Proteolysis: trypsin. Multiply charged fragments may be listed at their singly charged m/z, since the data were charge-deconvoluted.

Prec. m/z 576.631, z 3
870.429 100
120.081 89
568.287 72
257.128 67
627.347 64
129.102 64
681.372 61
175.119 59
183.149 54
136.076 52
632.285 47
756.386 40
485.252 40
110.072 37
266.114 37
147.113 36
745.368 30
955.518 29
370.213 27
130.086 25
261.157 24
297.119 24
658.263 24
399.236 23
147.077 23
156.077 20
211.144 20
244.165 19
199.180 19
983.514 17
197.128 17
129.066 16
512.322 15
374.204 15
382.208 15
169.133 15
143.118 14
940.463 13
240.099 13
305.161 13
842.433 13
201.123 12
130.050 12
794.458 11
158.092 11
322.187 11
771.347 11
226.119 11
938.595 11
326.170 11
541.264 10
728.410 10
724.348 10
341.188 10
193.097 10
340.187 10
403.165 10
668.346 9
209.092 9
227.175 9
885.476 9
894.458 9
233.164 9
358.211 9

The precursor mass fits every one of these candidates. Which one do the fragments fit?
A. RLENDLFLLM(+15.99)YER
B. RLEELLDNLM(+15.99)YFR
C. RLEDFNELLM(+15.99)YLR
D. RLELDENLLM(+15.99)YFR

D; RLELDENLLM(+15.99)YFR.

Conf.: 0.99
Interpreted peaks: 120.08 F immonium | 136.08 Y immonium | 158.09 y1-NH3 | 175.12 y1 | 305.16 y2-NH3 | 322.19 y2 | 382.21 b3-NH3 | 399.24 b3 | 485.25 y3 | 512.32 b4 | 568.29 y4-CH4SO | 627.35 b5 | 632.29 y4 | 681.37 y5-CH4SO | 745.37 y5 | 756.39 b6 | 794.46 y6-CH4SO | 842.43 a7 | 870.43 b7 | 955.52 a8 | 983.51 b8